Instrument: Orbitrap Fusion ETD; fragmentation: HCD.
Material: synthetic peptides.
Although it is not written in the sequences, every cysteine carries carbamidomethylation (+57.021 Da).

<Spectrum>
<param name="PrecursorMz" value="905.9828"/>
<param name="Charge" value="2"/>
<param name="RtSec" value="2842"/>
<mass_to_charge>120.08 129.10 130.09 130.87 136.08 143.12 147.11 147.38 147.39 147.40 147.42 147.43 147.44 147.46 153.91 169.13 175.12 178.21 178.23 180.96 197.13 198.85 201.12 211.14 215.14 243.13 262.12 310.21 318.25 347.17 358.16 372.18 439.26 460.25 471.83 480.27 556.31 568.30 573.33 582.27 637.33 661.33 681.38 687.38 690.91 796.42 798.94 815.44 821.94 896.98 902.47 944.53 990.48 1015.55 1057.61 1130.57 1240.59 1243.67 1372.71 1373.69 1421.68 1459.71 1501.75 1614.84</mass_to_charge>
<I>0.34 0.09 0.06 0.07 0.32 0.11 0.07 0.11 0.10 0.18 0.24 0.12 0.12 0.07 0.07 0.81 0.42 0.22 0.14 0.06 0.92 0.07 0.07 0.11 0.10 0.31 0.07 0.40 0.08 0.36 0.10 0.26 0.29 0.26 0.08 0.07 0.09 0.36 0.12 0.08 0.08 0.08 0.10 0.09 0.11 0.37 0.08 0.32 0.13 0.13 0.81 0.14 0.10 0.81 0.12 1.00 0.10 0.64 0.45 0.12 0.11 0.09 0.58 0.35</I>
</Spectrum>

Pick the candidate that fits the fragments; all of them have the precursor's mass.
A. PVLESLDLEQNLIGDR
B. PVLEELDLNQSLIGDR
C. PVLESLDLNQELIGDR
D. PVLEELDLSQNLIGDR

D. Matching the b and y ions to the spectrum gives 12 for A, 17 for B, 10 for C and 19 for D.

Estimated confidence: firm
Assignments:
1130.57 → y10
197.13 → b2
902.47 → y8
1015.55 → y9
169.13 → a2
1243.67 → y11
1501.75 → y13
1372.71 → y12
175.12 → y1
310.21 → b3
796.42 → b7
347.17 → y3
568.30 → b5
1614.84 → y14
815.44 → y7
243.13 → int(LE)
439.26 → b4
460.25 → y4
372.18 → int(LEE)
896.98 → precursor-18^2+
573.33 → y5
681.38 → b6
358.16 → int(ELD)
215.14 → int(LE-28)
687.38 → y6
556.31 → y5-17
201.12 → int(LS)